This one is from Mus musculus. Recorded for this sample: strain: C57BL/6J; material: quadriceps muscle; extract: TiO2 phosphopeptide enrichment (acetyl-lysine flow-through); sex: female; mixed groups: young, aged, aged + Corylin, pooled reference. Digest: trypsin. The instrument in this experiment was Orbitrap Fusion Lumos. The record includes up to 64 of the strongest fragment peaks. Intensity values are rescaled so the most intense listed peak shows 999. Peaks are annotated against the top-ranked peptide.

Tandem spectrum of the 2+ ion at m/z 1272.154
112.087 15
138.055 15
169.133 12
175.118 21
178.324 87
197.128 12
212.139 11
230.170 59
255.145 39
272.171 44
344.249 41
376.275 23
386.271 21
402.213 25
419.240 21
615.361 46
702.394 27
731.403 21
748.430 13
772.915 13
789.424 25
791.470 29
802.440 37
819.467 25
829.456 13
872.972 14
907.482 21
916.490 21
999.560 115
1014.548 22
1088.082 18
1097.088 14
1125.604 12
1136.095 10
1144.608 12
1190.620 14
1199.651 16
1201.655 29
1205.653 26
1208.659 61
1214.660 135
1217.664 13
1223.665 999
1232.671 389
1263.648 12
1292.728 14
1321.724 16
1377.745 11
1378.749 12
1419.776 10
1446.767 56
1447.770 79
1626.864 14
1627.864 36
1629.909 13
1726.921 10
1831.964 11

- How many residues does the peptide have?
  22 residues in total.

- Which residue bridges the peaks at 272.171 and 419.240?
  Delta = 147.069; match: phenylalanine (F) (residue mass 147.068).

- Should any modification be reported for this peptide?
  Yes, report a TMT 6/10/11-plex tag on the N-terminus and phosphorylation on S13.

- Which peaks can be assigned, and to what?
  175.12 [y1 +R], 272.17 [y2 +P], 419.24 [y3 +F], 615.36 [y5 +PV], 702.39 [y6 +S], 789.42 [y7 +S], 999.56 [y9 +PL], 386.27 [b1 +[TMT6plex]-R], 748.43 [b5], 819.47 [b6 +A], 1377.75 [b12], 255.15 [y2-17], 402.21 [y3-17], 1125.60 [y11-98], 1626.86 [y16-98], 731.40 [b5-17], 802.44 [b6-17], 1190.62 [b10-17], 1446.77 [b13-98], 791.47 [a6], 1263.65 [p-17^2], 112.09 [imm R-17], 230.17 [intact tag], 1378.75 [b12 isotope], 1447.77 [b13-98 isotope]

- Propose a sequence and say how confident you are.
  1. [TMT6plex]-RTFGGAPGFSLGS[Phospho]PLSSPVFPR, almost certain

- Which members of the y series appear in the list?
  y1, y2, y3, y5, y6, y7 and y9.